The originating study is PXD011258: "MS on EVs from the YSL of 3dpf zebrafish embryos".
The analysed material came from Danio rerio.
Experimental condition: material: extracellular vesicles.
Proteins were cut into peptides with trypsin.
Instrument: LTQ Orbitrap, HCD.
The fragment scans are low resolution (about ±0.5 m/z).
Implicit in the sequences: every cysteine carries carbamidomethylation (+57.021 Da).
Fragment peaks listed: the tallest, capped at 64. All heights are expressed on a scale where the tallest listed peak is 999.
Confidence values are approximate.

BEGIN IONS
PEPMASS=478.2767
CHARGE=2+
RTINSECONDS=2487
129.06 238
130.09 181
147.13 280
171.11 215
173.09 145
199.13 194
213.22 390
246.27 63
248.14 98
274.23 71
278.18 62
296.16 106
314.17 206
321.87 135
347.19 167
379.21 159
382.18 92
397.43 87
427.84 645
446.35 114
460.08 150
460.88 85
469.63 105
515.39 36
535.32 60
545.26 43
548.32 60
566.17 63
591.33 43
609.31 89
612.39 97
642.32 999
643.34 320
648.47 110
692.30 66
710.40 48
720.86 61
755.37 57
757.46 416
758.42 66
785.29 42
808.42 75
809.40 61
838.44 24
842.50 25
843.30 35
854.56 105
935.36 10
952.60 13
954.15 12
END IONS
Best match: TPDPVVTVK
Estimated probability: 99%
Runners-up: none close
Calculated monoisotopic mass: 954.5386 Da
Explained intensity: 67%
Bonds covered: 8 of 8
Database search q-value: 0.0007
Protein: Vitellogenin 3, phosvitinless isoform X1 (vtg3, A0AC58GPD5)
Residues: 1079-1087
Measured neutral mass: 954.539 Da
Termini: one end was not made by the enzyme
Peak assignments:
m/z 129.06: y(1)-H2O
m/z 147.13: y(1)
m/z 171.11: a(2)
m/z 199.13: b(2)
m/z 246.27: y(2)
m/z 296.16: b(3)-H2O
m/z 314.17: b(3)
m/z 321.87: y(6)++
m/z 347.19: y(3)
m/z 379.21: y(7)++
m/z 427.84: y(8)++
m/z 446.35: y(4)
m/z 545.26: y(5)
m/z 591.33: b(6)-H2O
m/z 609.31: b(6)
m/z 642.32: y(6)
m/z 643.34: y(6) isotope
m/z 692.30: b(7)-H2O
m/z 710.40: b(7)
m/z 757.46: y(7)
m/z 758.42: y(7) isotope
m/z 854.56: y(8)